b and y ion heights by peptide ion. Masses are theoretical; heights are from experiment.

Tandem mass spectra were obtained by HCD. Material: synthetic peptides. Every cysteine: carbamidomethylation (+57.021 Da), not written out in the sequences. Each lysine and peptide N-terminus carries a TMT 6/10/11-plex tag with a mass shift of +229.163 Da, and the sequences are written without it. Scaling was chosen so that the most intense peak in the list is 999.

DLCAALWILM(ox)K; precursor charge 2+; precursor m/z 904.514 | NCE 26
345.197 = 659 = b1
376.276 = 739 = y1
458.281 = 659 = b2
523.311 = 529 = y2
618.312 = 549 = b3
636.395 = 879 = y3
689.349 = 569 = b4
749.479 = 669 = y4
760.386 = 999 = b5
935.559 = 949 = y5
1048.643 = 480 = y6
1059.549 = 849 = b7
1119.680 = 350 = y7
1172.634 = 689 = b8
1190.717 = 250 = y8
1285.718 = 420 = b9
1350.748 = 300 = y9
1432.753 = 220 = b10
1463.832 = 240 = y10

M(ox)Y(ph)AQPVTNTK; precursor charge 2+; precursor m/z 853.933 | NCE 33
376.276 = 460 = y1
377.206 = 130 = b1
477.323 = 330 = y2
591.366 = 260 = y3
620.235 = 120 = b2
691.272 = 120 = b3
692.414 = 509 = y4
819.331 = 490 = b4
888.535 = 999 = y6
1015.452 = 130 = b6
1016.594 = 110 = y7
1087.631 = 110 = y8
1330.661 = 100 = y9

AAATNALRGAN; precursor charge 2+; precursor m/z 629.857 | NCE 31
133.061 = 120 = y1
204.098 = 20 = y2
261.119 = 60 = y3
301.207 = 559 = b1
372.244 = 350 = b2
417.220 = 50 = y4
443.282 = 290 = b3
499.801 = 999 = b8++
528.312 = 120 = b9++
530.305 = 30 = y5
544.329 = 150 = b4
563.830 = 280 = b10++
601.342 = 90 = y6
658.372 = 290 = b5
715.385 = 90 = y7
729.409 = 460 = b6
816.432 = 160 = y8
842.493 = 200 = b7
887.469 = 190 = y9
958.506 = 300 = y10